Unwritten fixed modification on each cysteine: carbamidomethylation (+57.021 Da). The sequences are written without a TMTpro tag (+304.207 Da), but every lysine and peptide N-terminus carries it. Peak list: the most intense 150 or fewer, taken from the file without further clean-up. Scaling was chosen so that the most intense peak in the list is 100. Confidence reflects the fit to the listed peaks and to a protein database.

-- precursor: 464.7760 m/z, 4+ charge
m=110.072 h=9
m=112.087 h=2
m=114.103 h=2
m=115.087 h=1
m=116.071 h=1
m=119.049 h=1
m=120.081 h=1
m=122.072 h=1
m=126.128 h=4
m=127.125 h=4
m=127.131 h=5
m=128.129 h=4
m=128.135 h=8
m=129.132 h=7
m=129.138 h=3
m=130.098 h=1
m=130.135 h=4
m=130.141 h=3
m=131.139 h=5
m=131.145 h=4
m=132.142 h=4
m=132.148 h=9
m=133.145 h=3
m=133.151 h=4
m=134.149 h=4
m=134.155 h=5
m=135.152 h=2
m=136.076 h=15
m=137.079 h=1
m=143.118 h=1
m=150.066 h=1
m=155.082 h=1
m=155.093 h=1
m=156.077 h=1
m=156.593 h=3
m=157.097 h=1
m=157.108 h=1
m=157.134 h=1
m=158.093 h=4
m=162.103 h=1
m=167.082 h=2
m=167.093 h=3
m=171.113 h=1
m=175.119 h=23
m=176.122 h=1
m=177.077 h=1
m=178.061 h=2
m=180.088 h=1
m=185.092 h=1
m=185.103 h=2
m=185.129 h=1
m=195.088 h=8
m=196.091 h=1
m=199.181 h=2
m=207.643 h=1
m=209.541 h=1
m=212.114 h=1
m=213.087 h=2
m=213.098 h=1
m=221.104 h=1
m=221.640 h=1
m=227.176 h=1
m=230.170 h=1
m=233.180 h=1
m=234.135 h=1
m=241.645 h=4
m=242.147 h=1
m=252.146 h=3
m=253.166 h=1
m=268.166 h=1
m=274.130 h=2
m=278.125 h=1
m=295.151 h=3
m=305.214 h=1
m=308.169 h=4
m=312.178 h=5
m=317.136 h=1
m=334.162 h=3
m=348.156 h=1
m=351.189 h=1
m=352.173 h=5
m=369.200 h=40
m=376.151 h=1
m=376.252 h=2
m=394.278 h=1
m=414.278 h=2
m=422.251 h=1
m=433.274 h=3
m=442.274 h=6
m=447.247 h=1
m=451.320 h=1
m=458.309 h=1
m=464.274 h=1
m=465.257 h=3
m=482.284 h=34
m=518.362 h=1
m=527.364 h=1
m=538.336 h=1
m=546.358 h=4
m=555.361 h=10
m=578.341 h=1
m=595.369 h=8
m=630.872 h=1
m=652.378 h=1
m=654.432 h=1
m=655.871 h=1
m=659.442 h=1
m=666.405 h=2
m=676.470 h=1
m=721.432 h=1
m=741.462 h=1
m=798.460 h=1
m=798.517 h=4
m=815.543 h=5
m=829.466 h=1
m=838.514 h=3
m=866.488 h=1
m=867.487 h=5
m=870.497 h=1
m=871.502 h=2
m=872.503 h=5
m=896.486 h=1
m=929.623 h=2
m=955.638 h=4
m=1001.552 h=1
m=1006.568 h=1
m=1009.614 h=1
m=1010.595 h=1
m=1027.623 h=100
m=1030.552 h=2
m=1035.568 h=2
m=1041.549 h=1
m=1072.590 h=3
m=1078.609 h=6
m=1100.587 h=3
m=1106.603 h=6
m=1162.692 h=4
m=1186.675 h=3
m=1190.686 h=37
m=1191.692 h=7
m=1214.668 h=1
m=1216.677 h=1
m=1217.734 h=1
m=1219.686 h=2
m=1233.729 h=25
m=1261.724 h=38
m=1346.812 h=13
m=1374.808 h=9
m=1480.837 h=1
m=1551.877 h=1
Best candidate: AGLLRPDYALLGHR
Probability: 99%
Modified residues: only the fixed ones
Monoisotopic mass: 1855.0753 Da
Precursor error: -0.2 ppm
Cleavages seen: 12 of 13
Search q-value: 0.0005
Protein match: N-acetylmuramoyl-L-alanine amidase (PGLYRP2, Q96PD5)
Position in protein: 510-523
Protein's organism: Homo sapiens
Observed mass: 1855.075 Da
Peaks accounted for: y1 = 175.119 | y2 = 312.178 | y2++ = 156.593 | y3 = 369.200 | y3++ = 185.103 | y4 = 482.284 | y4++ = 241.645 | y5 = 595.369 | y6 = 666.405 | y7 = 829.466 | y9 = 1041.549 | y11++ = 655.871 | y13 = 1480.837 | b1 = 376.252 | b2 = 433.274 | b3 = 546.358 | b4 = 659.442 | b5 = 815.543 | b7 = 1027.623 | b8 = 1190.686 | b9 = 1261.724 | b10 = 1374.808 | y1-H2O = 157.108 | y1-NH3 = 158.093 | y2-NH3 = 295.151 | y3-H2O = 351.189 | y3-NH3 = 352.173 | y4-H2O = 464.274 | y5-NH3 = 578.341 | b5-NH3 = 798.517 | b7-H2O = 1009.614 | b7-NH3 = 1010.595 | a3 = 518.362 | a8 = 1162.692 | a9 = 1233.729 | a10 = 1346.812 | internal-GL-CO = 143.118 | internal-AL-CO = 157.134 | internal-GH-CO = 167.093 | internal-GL = 171.113 | internal-PD-CO = 185.092 | internal-AL = 185.129 | internal-GH = 195.088 | internal-LL-CO = 199.181 | internal-PD = 213.087 | internal-LL = 227.176 | internal-PDY = 376.151 | Imm-H = 110.072 | Imm-R-NH3 = 112.087 | Imm-Y = 136.076 | tag ion = 305.214 | reporter ion = 126.128 | reporter ion = 127.125 | reporter ion = 127.131 | reporter ion = 128.129 | reporter ion = 128.135 | reporter ion = 129.132 | reporter ion = 129.138 | reporter ion = 130.135 | reporter ion = 130.141 | reporter ion = 131.139 | reporter ion = 131.145 | reporter ion = 132.142 | reporter ion = 132.148 | reporter ion = 133.145 | reporter ion = 133.151 | reporter ion = 134.149 | reporter ion = 134.155 | reporter ion = 135.152 | Imm-Y M+1 = 137.079 | y1 M+1 = 176.122 | internal-GH M+1 = 196.091 | y4++ M+1 = 242.147 | b8 M+1 = 1191.692

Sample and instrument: The sample was sourced from Homo sapiens. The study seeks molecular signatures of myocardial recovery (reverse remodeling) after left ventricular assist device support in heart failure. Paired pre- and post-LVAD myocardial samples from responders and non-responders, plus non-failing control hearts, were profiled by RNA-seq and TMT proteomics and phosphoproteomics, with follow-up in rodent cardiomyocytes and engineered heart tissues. The digest was prepared with trypsin. Mass spectrometer used: Q Exactive HF-X. Note that fragments of known charge are reported as if singly charged.